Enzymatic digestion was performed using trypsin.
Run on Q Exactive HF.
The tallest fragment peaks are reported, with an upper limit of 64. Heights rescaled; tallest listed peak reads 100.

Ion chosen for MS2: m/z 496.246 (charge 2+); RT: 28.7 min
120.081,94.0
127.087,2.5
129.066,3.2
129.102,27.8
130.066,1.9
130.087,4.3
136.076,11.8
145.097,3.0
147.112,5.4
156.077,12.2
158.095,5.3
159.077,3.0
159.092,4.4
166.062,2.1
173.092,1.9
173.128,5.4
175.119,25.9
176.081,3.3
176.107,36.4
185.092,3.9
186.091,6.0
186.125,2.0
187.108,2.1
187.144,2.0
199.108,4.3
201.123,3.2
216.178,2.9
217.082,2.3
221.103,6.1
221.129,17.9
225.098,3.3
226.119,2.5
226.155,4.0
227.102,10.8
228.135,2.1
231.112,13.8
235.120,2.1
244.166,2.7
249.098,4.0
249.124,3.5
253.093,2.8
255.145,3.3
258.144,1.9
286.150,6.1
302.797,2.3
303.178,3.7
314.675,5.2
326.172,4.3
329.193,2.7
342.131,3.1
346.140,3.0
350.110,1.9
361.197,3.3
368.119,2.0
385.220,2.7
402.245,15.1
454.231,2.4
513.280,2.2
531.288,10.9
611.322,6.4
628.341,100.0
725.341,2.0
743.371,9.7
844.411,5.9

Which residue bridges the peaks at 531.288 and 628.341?
Gap of 97.053 observed, consistent with residue mass 97.053 for proline (P).

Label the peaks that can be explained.
120.081 Imm-F | 158.095 y1-NH3 | 175.119 y1 | 199.108 int(PE-CO) | 217.082 int(TD) | 221.129 a2 | 227.102 int(PE) | 228.135 int(VQ) | 231.112 b2-H2O | 249.124 b2 | 286.150 y2-NH3 | 303.178 y2 | 314.675 y5^2+ | 326.172 int(PEV) | 342.131 int(DPE) | 346.140 b3-H2O | 385.220 y3-NH3 | 402.245 y3 | 454.231 int(PEVQ) | 513.280 y4-H2O | 531.288 y4 | 611.322 y5-NH3 | 628.341 y5 | 743.371 y6 | 844.411 y7

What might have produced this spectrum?
1. FTDPEVQR [99%]

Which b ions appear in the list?
b2.

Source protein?
Iron-sulfur cluster biogenesis chaperone, mitochondrial (IFM46972_03057, A0A8H3NJ94, Aspergillus udagawae), residues 114 to 121 (shared; other genes: 5).

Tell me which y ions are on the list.
y1, y2, y3, y4, y5, y6 and y7.

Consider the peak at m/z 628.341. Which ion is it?
m/z: 628.341 | Ion: y5 | Description: the last 5 residues (PEVQR), charge 1+